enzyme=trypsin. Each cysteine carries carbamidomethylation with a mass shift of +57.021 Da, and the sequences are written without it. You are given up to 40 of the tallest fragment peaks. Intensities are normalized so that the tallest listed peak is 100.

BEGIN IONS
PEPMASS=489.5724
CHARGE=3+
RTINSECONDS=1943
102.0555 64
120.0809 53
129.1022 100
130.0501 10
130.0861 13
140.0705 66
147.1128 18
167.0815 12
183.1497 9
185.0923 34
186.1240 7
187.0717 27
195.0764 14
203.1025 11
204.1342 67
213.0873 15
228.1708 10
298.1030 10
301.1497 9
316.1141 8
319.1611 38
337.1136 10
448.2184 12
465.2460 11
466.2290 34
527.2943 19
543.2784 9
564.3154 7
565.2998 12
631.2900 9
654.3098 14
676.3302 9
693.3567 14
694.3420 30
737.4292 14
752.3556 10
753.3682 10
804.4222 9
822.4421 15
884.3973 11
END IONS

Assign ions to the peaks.
147.1128 is y1 +K | 204.1342 is y2 +G | 319.1611 is y3 +N(deam) | 466.2290 is y4 +F | 565.2998 is y5 +V | 694.3420 is y6 +E | 822.4421 is y7 +K | 129.1022 is y1-H2O | 130.0861 is y1-NH3 | 186.1240 is y2-H2O | 301.1497 is y3-H2O | 448.2184 is y4-H2O | 676.3302 is y6-H2O | 804.4222 is y7-H2O | 213.0873 is b2-H2O | 884.3973 is b8-H2O | 102.0555 is a1 | 203.1025 is a2 | 187.0717 is EG internal | 228.1708 is VK internal | 298.1030 is EGE-H2O internal | 316.1141 is EGE internal | 120.0809 is F immonium

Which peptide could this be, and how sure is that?
ETEGEVKEVFN(deam)GK
ID confidence: almost certain, 99%

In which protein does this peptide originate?
T-complex protein 1 subunit theta (G4VPS5), residues 226 to 238.